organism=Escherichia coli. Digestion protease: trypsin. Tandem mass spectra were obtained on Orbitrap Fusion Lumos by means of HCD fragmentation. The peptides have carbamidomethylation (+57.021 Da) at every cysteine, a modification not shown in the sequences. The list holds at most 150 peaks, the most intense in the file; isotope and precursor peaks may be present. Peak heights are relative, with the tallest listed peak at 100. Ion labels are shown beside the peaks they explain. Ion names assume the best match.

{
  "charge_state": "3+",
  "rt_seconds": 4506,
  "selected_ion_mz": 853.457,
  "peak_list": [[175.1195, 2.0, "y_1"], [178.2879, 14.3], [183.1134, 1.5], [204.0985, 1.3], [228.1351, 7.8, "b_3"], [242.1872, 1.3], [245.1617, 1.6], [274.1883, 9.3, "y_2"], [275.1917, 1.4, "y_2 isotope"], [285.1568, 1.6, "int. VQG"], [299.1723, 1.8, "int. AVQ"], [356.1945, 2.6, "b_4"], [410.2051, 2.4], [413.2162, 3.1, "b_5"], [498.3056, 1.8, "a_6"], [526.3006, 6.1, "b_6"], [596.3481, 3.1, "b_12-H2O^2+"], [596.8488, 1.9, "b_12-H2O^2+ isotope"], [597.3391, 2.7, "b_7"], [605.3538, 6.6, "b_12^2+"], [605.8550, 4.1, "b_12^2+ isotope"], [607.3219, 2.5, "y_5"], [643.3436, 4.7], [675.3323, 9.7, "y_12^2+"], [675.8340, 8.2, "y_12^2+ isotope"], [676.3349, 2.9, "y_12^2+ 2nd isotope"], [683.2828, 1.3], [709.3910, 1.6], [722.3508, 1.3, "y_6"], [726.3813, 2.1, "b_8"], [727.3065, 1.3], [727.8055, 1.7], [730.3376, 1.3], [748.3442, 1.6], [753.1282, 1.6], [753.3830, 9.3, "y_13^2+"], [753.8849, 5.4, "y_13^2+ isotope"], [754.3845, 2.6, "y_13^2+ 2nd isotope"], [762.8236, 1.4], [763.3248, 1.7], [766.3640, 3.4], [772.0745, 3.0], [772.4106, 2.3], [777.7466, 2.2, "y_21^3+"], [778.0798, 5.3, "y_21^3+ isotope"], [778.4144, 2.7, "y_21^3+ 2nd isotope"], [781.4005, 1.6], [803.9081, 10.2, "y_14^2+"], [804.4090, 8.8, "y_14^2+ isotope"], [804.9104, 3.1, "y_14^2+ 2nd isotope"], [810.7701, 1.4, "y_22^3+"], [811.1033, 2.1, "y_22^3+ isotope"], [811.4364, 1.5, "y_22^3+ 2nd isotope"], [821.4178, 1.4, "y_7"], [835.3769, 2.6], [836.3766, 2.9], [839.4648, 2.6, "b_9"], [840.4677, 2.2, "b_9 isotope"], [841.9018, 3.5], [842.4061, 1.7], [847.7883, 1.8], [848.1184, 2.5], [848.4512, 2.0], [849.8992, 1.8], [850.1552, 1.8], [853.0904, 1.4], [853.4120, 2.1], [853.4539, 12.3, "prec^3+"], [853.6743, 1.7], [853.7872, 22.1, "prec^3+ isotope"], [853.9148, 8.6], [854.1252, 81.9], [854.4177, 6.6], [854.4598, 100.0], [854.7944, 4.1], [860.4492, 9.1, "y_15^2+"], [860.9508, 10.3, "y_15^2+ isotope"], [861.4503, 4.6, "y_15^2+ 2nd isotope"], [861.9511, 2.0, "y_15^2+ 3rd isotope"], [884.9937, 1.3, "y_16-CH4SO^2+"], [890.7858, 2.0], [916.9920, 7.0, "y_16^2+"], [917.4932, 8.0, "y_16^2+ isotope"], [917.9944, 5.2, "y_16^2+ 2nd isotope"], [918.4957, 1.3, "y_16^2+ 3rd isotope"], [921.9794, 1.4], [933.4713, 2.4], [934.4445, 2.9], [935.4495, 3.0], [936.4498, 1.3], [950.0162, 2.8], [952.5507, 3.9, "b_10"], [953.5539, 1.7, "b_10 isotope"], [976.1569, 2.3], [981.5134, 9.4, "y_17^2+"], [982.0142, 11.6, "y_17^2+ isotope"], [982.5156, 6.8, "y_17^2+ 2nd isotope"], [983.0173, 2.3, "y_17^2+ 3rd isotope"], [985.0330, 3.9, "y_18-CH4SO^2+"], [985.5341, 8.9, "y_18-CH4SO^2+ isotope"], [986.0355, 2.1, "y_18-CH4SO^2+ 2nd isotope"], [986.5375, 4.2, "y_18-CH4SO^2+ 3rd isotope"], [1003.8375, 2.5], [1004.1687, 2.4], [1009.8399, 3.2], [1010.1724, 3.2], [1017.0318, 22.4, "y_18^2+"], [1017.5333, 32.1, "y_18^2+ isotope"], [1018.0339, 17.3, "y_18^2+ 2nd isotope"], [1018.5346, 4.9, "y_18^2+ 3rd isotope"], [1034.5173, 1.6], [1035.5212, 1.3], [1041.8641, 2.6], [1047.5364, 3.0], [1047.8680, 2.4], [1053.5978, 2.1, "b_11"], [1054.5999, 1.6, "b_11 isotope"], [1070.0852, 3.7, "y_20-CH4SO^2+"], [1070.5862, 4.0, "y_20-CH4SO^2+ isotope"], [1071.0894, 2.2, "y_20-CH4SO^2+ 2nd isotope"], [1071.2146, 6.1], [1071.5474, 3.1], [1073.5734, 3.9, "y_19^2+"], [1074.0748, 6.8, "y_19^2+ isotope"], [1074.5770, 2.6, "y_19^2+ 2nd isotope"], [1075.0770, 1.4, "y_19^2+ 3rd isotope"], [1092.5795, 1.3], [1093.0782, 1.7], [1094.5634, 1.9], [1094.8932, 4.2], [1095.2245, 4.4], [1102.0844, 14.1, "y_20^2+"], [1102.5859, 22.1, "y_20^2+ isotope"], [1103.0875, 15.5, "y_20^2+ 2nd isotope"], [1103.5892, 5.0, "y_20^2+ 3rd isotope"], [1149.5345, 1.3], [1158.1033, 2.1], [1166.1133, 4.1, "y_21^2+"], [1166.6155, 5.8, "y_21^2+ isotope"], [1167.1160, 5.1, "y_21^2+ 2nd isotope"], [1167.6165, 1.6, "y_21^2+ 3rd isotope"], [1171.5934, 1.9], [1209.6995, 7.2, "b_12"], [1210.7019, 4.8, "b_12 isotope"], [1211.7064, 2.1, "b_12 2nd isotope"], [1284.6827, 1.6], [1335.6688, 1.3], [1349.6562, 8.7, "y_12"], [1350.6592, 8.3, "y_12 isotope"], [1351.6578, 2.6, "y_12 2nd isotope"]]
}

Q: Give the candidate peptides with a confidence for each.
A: GAVQGIAELITRPGLM[+15.9949]NVDFADVR [0.99]